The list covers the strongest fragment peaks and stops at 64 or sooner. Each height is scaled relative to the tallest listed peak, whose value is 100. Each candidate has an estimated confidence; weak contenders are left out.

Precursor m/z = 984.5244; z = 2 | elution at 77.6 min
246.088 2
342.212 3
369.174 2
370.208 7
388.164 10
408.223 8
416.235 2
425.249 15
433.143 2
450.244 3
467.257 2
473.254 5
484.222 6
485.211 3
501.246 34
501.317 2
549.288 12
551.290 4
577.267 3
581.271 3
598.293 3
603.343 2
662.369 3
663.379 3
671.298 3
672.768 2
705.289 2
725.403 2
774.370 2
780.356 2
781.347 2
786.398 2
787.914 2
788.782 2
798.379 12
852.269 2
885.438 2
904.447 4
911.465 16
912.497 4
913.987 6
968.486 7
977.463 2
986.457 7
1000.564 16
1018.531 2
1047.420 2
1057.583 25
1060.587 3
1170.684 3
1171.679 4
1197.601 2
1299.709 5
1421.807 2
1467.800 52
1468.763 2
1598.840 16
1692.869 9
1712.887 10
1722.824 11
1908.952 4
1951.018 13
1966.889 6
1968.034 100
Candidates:
* AAINMPAELGPQIITAETK (99%)
Calculated monoisotopic mass: 1967.0398 Da
Error: -2.8 ppm
Bonds covered: 10 of 18
Protein: Venom factor isoform X1 (LOC106592053, A0ABM3DZ83)
Position in protein: 446-464
Peak assignments:
246.088 2 internal-NM
342.212 3 a4
369.174 2 ?
370.208 7 b4
388.164 10 ?
408.223 8 ?
416.235 2 ?
425.249 15 ?
433.143 2 ?
450.244 3 ?
467.257 2 ?
473.254 5 a5
484.222 6 b5-NH3
485.211 3 ?
501.246 34 b5
501.317 2 ?
549.288 12 y5
551.290 4 ?
577.267 3 ?
581.271 3 b6-NH3
598.293 3 b6
603.343 2 ?
662.369 3 y6
663.379 3 ?
671.298 3 ?
672.768 2 ?
705.289 2 ?
725.403 2 y14-H2O 2+
774.370 2 ?
780.356 2 ?
781.347 2 b8-NH3
786.398 2 ?
787.914 2 ?
788.782 2 ?
798.379 12 b8
852.269 2 ?
885.438 2 ?
904.447 4 ?
911.465 16 b9
912.497 4 ?
913.987 6 ?
968.486 7 b10
977.463 2 ?
986.457 7 ?
1000.564 16 y9
1018.531 2 ?
1047.420 2 ?
1057.583 25 y10
1060.587 3 ?
1170.684 3 ?
1171.679 4 ?
1197.601 2 ?
1299.709 5 y12
1421.807 2 ?
1467.800 52 y14
1468.763 2 ?
1598.840 16 y15
1692.869 9 ?
1712.887 10 y16
1722.824 11 ?
1908.952 4 ?
1951.018 13 ?
1966.889 6 ?
1968.034 100 precursor

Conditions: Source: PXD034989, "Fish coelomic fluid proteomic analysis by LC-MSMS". The digestion used trypsin. Analysis was carried out on timsTOF Pro.